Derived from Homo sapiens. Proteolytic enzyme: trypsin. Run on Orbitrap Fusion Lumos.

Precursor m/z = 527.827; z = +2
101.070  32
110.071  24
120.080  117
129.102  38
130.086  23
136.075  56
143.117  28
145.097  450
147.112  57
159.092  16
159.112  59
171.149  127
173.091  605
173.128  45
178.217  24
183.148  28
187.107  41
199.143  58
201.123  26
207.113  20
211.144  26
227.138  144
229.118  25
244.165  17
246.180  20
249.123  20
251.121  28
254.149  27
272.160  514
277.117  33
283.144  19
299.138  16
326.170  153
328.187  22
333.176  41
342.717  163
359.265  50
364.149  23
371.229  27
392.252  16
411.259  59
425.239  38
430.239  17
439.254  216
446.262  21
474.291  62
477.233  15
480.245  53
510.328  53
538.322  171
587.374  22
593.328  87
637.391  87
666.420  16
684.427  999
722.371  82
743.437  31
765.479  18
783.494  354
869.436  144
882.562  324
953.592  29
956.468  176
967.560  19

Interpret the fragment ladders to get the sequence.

Since the precursor at m/z 527.827 has charge 2+, its neutral mass is 1053.639 Da.

y series, read from the C-terminus, beginning at water plus a proton (19.018):
y1 147.112: +128.094 = K
y2 246.180: +99.068 = V
y3 359.265: +113.085 = L/I
y4 474.291: +115.026 = D
y5 587.374: +113.083 = L/I
y6 684.427: +97.053 = P
y7 783.494: +99.067 = V
y8 882.562: +99.068 = V
y9 953.592: +71.030 = A
Last y -> MH+ (whole peptide): 101.05 = T

Take a proton (1.007) as the start and read the b series from the N-terminus:
b2 173.091: +172.084 = a gap consistent with A + T
b3 272.160: +99.069 = V
b4 371.229: +99.069 = V

Peptide match TAVVPLDLVK; calc. mass 1053.643 Da. The masses do not tell L from I, so that choice is not read from the ladders.

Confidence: near certain
Peak labels: y6 (684.427), b2 (173.091), b3 (272.160), a2 (145.097), y7 (783.494), y8 (882.562), PLDL internal (439.254), PLDLV internal (538.322), y6^2 (342.717), PLD internal (326.170), VV-CO internal (171.149), y4 (474.291), VV internal (199.143), y1 (147.112), y3 (359.265), y1-H2O (129.102), VPLD internal (425.239), y9 (953.592), PL-CO internal (183.148), b3-H2O (254.149), b4 (371.229), PL internal (211.144), LD-CO internal (201.123), LD internal (229.118), y1-NH3 (130.086), DLV internal (328.187), y5 (587.374), y2 (246.180), y7-H2O (765.479), a3 (244.165), y7^2 (392.252), y6-H2O (666.420)